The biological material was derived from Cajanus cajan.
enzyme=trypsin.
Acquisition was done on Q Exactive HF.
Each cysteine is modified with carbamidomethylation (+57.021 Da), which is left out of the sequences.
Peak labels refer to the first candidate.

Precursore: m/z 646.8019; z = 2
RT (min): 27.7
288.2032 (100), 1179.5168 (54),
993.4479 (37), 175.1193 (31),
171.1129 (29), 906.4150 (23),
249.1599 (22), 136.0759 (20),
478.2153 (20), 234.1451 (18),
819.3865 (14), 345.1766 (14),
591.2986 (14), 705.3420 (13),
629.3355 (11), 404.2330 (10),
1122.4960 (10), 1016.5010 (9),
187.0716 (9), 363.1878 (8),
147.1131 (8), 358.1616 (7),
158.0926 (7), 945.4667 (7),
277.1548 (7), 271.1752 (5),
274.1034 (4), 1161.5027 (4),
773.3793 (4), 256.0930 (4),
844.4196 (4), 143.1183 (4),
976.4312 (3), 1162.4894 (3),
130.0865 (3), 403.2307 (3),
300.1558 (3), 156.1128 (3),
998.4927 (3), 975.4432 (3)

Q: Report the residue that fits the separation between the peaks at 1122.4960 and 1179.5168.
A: Peak-to-peak difference 57.0208; matches glycine (G), residue mass 57.0215.

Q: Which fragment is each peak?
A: 147.1131 y_1 +K | 234.1451 y_2 +S | 363.1878 y_3 +E | 478.2153 y_4 +D | 591.2986 y_5 +L | 705.3420 y_6 +N | 819.3865 y_7 +N | 906.4150 y_8 +S | 993.4479 y_9 +S | 1122.4960 y_10 +E | 1179.5168 y_11 +G | 171.1129 b_2 +IG | 300.1558 b_3 +E | 130.0865 y_1-17 | 345.1766 y_3-18 | 975.4432 y_9-18 | 976.4312 y_9-17 | 1161.5027 y_11-18 | 1162.4894 y_11-17 | 143.1183 a_2 | 187.0716 int GE | 256.0930 int GES-18 | 274.1034 int GES | 358.1616 int LDE

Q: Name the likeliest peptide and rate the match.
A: IGESSNNLDESK
Confidence in the match: 0.99
Next best: none close

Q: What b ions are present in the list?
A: b2 and b3.

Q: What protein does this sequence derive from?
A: Acetyl-coenzyme A carboxylase carboxyl transferase subunit beta, chloroplastic (accD, A0A1D8DC13), residues 170 to 181.